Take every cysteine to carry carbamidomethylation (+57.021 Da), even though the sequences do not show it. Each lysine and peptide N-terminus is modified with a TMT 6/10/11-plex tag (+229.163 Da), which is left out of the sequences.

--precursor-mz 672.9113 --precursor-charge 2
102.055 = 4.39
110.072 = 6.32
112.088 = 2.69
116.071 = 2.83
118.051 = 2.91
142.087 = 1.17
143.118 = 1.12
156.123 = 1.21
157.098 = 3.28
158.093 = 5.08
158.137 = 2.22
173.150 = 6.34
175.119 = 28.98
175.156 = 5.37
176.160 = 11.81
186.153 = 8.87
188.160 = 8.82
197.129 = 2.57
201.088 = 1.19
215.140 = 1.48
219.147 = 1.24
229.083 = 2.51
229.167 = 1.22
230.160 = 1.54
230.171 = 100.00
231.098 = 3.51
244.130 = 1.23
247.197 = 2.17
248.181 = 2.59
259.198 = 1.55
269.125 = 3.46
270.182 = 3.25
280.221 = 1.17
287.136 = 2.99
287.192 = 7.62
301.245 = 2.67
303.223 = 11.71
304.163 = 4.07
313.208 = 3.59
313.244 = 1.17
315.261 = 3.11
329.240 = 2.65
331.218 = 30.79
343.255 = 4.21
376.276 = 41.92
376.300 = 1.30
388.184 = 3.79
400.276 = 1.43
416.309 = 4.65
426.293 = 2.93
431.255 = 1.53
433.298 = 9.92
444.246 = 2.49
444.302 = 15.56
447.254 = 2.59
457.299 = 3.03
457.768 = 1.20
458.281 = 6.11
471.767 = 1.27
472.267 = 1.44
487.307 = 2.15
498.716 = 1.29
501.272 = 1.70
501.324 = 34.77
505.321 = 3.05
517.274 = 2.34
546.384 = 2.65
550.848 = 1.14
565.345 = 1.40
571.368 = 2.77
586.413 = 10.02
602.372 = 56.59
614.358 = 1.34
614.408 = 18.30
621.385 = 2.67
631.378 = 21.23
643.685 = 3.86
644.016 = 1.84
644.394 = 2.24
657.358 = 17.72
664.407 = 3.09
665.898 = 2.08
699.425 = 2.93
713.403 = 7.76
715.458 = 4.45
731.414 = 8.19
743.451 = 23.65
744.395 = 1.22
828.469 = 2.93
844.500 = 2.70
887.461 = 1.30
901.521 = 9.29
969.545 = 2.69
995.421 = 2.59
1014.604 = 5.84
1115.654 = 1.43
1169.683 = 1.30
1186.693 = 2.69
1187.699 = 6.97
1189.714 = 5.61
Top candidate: TLGIEPEK (99%)
Mods: only the fixed ones; Calculated monoisotopic mass: 1343.8066 Da; Precursor error: +1.1 ppm; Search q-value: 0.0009; Source protein: THUMP domain-containing protein 1 (Thumpd1, Q99J36); Protein positions: 132-139; Organism: Mus musculus
Labelled peaks: 376.276 = y1 | 505.321 = y2 | 602.372 = y3 | 731.414 = y4 | 844.500 = y5 | 901.521 = y6 | 1014.604 = y7 | 331.218 = b1 | 444.302 = b2 | 501.324 = b3 | 614.408 = b4 | 743.451 = b5 | 969.545 = b7 | 487.307 = y2-18 | 713.403 = y4-18 | 426.293 = b2-18 | 303.223 = a1 | 416.309 = a2 | 586.413 = a4 | 715.458 = a5 | 102.055 = immonium E | 230.171 = tag ion

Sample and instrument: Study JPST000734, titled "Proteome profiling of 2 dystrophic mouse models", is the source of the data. Taxonomy: Mus musculus. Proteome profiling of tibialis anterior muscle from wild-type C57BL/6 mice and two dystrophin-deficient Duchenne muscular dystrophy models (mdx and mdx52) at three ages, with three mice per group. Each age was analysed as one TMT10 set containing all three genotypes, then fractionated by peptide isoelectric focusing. Sample conditions: strain: C57BL/6 background; material: tibialis anterior muscle; health: mixed: healthy and Duchenne muscular dystrophy models; time: 80 weeks of age; multiplexed genotypes: wild type, mdx, mdx52 (3 mice each); fraction: IEF fraction 58. Digestion enzyme: trypsin. Acquisition details: instrument Q Exactive, fragmentation HCD.